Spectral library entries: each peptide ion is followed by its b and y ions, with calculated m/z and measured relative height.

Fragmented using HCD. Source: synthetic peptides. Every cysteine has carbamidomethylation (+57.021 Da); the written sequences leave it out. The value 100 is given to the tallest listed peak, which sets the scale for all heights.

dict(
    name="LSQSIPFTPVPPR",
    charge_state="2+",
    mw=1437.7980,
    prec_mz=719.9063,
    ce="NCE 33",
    mzs=[175.119,201.123,272.172,329.182,333.700,369.224,407.235,416.214,455.761,468.293,529.298,565.346,666.393,773.419,813.462,910.515,1023.599,1110.631,1238.689,1325.721],
    intensities=[1.8,4.0,7.0,4.0,0.2,9.6,0.2,8.7,1.5,0.3,1.3,7.6,2.8,0.1,2.1,100.0,3.3,6.1,0.6,0.4],
    assignment=["y1","b2","y2","b3","y6^2","y3","y7^2","b4","y8^2","y4","b5","y5","y6","b7","y7","y8","y9","y10","y11","y12"]
)

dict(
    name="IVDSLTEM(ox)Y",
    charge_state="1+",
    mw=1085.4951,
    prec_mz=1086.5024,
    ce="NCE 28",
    mzs=[182.081,213.160,328.187,329.117,415.219,458.159,528.303,559.207,629.350,672.291,758.393,759.323,874.350,905.428,973.418],
    intensities=[4.0,15.7,21.0,100.0,45.6,23.3,19.3,51.2,21.2,12.6,22.3,6.1,4.1,12.0,1.1],
    assignment=["y1","b2","b3","y2","b4","y3","b5","y4","b6","y5","b7","y6","y7","b8","y8"]
)

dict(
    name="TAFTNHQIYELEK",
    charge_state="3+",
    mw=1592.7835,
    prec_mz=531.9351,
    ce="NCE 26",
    mzs=[147.113,173.092,276.155,320.160,336.659,341.176,389.239,400.688,421.208,457.230,518.282,530.277,535.251,587.299,603.283,637.822,672.310,681.345,711.357,724.346,746.875,794.429,800.369,913.453,922.488,1059.547,1173.590,1205.559,1274.638],
    intensities=[2.4,18.6,1.7,1.1,0.3,0.3,1.9,0.4,0.2,0.1,1.3,3.7,0.2,5.5,0.3,15.9,0.4,4.4,100.0,0.2,16.4,3.0,0.4,0.4,2.1,1.2,0.5,0.2,0.1],
    assignment=["y1","b2","y2","b3","b6^2","y5^2","y3","b7^2","b4","b8^2","y4","y8^2","b5","y9^2","b10^2","y10^2","b6","y5","y11^2","b12^2","y12^2","y6","b7","b8","y7","y8","y9","b10","y10"]
)

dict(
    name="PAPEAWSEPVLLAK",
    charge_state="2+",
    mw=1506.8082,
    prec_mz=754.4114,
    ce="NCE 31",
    mzs=[147.113,169.097,218.150,266.150,331.234,395.193,444.318,466.230,640.439,652.309,670.366,705.885,856.514,868.384,1042.593,1064.505,1113.630,1177.589,1242.673,1339.726],
    intensities=[17.4,22.9,12.6,3.0,8.8,9.9,7.6,7.4,27.2,3.8,100.0,13.7,36.6,5.3,30.0,5.2,37.5,5.4,10.8,15.8],
    assignment=["y1","b2","y2","b3","y3","b4","y4","b5","y6","b6","y12^2","y13^2","y8","b8","y9","b10","y10","b11","y11","y12"]
)